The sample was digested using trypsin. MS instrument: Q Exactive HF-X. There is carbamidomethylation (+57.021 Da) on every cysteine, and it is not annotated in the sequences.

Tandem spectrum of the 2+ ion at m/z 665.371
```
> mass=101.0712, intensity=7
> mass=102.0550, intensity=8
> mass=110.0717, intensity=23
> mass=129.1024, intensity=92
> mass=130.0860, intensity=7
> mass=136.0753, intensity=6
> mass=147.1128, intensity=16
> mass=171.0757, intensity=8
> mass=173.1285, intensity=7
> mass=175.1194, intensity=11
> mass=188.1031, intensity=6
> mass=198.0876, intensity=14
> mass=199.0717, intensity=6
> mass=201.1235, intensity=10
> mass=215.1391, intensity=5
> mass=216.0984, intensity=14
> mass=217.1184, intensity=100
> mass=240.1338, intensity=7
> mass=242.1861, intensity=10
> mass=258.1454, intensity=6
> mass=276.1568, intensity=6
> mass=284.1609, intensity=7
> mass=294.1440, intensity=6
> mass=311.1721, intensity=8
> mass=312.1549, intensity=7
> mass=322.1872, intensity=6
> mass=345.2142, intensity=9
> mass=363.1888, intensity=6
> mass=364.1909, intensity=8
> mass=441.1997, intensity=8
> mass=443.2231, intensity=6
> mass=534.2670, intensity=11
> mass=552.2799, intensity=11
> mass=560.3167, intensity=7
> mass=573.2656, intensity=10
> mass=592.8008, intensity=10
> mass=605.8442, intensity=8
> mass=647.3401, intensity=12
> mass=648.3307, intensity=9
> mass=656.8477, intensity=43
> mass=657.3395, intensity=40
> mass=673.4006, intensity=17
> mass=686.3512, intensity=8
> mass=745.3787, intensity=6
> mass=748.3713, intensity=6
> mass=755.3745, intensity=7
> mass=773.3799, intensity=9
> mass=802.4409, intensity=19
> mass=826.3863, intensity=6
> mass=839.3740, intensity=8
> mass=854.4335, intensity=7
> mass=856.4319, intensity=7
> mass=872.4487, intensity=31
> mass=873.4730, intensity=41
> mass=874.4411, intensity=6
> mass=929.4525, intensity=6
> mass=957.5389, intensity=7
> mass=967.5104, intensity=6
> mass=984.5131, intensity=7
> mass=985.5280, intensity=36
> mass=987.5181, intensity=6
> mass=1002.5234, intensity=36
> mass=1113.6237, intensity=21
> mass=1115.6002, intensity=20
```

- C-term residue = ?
  Threonine, T.

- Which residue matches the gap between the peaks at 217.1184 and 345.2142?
  A difference of 128.0958 is observed; it matches lysine (K), residue mass 128.0950.

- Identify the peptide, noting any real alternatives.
  KGSQGDISVLKPT 0.99

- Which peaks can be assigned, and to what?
  101.0712 → imm. Q
102.0550 → y1-H2O
217.1184 → y2
345.2142 → y3
573.2656 → b6
605.8442 → b12^2
686.3512 → b7
755.3745 → b8-H2O
773.3799 → b8
854.4335 → b9-H2O
872.4487 → b9
957.5389 → a10
985.5280 → b10
1113.6237 → b11

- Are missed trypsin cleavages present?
  Yes: after K1 (1 in all).

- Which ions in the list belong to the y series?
  y2 and y3.